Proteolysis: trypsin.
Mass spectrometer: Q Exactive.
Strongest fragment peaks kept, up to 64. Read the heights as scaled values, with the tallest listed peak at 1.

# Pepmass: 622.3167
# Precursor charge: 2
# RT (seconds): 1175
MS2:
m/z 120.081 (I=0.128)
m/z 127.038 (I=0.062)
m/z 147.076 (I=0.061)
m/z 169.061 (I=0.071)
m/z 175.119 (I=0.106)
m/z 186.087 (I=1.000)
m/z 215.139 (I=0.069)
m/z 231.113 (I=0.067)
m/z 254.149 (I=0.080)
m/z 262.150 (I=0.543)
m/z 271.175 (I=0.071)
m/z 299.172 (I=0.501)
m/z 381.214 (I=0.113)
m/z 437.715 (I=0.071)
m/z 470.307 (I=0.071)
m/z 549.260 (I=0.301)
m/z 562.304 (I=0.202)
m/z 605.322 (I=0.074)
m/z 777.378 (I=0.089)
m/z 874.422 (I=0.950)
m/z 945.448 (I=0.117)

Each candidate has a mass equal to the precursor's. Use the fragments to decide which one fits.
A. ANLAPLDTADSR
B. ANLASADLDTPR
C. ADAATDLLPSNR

A, ANLAPLDTADSR. b and y ion matches: 9 for A, 6 for B and 1 for C.

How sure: high, 99%
What each peak is: 175.119 -> y1 | 262.150 -> y2 | 549.260 -> y5 | 777.378 -> y7 | 874.422 -> y8 | 437.715 -> y8 2+ | 945.448 -> y9 | 186.087 -> b2 | 299.172 -> b3 | 169.061 -> b2-NH3 | 271.175 -> a3